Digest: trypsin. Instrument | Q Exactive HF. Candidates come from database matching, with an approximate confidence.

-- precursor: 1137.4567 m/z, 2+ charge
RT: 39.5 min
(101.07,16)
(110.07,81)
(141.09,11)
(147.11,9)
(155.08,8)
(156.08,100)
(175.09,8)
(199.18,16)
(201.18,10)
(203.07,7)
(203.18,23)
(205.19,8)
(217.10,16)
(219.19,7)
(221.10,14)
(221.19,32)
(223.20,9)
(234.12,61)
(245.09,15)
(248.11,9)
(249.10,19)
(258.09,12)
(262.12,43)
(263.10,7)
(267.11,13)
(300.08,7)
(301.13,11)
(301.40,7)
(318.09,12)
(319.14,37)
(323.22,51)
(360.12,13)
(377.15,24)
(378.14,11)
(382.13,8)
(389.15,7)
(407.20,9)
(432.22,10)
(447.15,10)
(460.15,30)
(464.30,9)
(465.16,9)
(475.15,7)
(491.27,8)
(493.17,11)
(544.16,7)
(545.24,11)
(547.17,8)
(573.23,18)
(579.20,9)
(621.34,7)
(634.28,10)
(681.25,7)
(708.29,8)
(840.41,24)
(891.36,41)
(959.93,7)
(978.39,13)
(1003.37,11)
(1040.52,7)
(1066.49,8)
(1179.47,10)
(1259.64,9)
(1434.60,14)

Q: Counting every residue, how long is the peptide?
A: The peptide has 21 residues.

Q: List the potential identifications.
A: NFDSDFGGPGTSNSPC[Carbamidomethyl]SDIYH (confidence 0.99)

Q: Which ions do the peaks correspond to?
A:
- 110.07: imm(H)
- 155.08: int(GP)
- 156.08: y1
- 203.07: int(DS)
- 234.12: a2
- 245.09: b2-NH3
- 258.09: int(PC[Carbamidomethyl])
- 262.12: b2
- 300.08: int(DSD-H2O)
- 301.13: y2-H2O
- 318.09: int(DSD)
- 319.14: y2
- 360.12: b3-NH3
- 377.15: b3
- 432.22: y3
- 447.15: b4-NH3
- 460.15: int(PC[Carbamidomethyl]SD)
- 465.16: int(FDSD)
- 573.23: int(PC[Carbamidomethyl]SDI)
- 579.20: b5
- 634.28: y5
- 891.36: y7
- 978.39: y8
- 1179.47: y10
- 1434.60: y13

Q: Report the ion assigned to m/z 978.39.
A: The ion y8 accounts for m/z 978.39: the last 8 residues (SPCSDIYH), charge 1+.